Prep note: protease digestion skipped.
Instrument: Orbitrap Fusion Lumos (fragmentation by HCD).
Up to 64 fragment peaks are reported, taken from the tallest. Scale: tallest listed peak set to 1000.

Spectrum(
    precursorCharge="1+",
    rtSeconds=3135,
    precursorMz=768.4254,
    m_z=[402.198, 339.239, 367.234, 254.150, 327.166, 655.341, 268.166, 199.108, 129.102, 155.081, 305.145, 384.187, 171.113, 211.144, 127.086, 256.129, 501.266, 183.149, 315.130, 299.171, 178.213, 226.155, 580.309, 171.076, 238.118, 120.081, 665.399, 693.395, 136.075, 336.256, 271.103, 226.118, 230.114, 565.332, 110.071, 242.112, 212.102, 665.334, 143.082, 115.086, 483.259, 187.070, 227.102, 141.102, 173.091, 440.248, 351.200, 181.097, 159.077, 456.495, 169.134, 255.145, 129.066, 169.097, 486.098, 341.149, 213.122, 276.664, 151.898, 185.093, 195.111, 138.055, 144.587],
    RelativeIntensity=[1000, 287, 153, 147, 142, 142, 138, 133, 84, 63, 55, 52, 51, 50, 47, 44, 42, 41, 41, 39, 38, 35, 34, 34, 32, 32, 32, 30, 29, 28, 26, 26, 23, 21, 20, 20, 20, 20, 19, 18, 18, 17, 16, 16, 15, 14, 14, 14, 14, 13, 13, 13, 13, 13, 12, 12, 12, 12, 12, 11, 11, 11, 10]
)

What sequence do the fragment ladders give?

Precursor neutral mass is 767.418 Da (m/z 768.4254, charge state 1+).

y ladder from the C-terminus, baseline water + proton = 19.018:
y(n) 305.145: +286.127 = a gap of unknown composition
y(n) 402.198: +97.053 = P
y(n) 501.266: +99.068 = V
y(n) 655.341: +154.075 = tentatively G + P, order unknown
From the last y ion to the intact peptide (MH+): 113.08 = L/I

The b series goes from the N-terminus, and its starting value is a proton (1.007):
b2 211.144: +210.137 = tentatively L/I + P, order unknown
b3 268.166: +57.022 = G
b4 367.234: +99.068 = V
b6 565.332: +198.098 = tentatively P + T, order unknown
b(n) 693.395: +128.063 = tentatively Q, or A + G, order unknown
From the final b ion to the full peptide (MH+, water subtracted): 57.02 = G

Across the two ladders, b 211.144 to the complement of y 655.341: 97.05 = P
Across the two ladders, b 565.332 to the complement of y 305.145: 101.04 = T

Sequence with mass gaps: LPGVPT[128.063]G. Any L could be I.

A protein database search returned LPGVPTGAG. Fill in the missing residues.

Gap 128.063 -> GA (128.059)
Its calculated mass is 767.418 Da, and the precursor gives 767.418.

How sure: confident
Peak labels:
| m/z | ion |
|---|---|
| 127.086 | internal-PG-CO |
| 129.066 | y2-H2O |
| 155.081 | internal-PG |
| 159.077 | internal-TG |
| 171.113 | internal-PT-CO |
| 181.097 | internal-PT-H2O |
| 183.149 | a2 |
| 199.108 | internal-PT |
| 211.144 | b2 |
| 212.102 | internal-TGA-H2O |
| 230.114 | internal-TGA |
| 238.118 | internal-PTG-H2O |
| 254.150 | internal-PGV |
| 256.129 | internal-PTG |
| 268.166 | b3 |
| 305.145 | y4 |
| 327.166 | internal-PTGA |
| 339.239 | a4 |
| 351.200 | internal-PGVP |
| 367.234 | b4 |
| 384.187 | y5-H2O |
| 402.198 | y5 |
| 483.259 | y6-H2O |
| 501.266 | y6 |
| 565.332 | b6 |
| 655.341 | y8 |
| 665.399 | a8 |
| 693.395 | b8 |